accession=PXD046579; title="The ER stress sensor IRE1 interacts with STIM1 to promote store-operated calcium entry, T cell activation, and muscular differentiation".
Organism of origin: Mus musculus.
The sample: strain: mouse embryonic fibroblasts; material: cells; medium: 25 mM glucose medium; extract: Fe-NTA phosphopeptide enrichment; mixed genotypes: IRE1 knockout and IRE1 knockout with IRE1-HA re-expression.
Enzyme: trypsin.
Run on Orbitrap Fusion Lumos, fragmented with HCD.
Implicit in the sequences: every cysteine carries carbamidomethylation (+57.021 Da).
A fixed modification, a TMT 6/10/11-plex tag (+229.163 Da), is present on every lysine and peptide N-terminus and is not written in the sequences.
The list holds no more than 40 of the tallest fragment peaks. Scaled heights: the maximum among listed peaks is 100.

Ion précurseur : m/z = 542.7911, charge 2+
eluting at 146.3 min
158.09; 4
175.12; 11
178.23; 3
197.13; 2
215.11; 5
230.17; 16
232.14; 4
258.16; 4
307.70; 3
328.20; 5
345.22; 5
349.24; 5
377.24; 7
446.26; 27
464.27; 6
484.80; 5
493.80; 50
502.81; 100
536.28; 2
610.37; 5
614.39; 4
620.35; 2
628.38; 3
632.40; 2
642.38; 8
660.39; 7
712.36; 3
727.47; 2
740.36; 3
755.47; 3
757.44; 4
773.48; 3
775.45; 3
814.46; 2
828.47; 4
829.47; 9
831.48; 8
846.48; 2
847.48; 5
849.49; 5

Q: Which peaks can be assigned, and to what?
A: 175.12 = y1+, 232.14 = y2+, 345.22 = y3+, 377.24 = b1+, 740.36 = b4+, 158.09 = y1-NH3+, 215.11 = y2-NH3+, 328.20 = y3-NH3+, 610.37 = y6-H3PO4+, 446.26 = b2-H3PO4+, 642.38 = b4-H3PO4+, 755.47 = b5-H3PO4+, 349.24 = a1+, 712.36 = a4+, 493.80 = precursor-H3PO4++, 197.13 = int PV, 230.17 = whole tag

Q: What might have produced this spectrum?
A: FS(ph)PVLGR
P(correct): 99%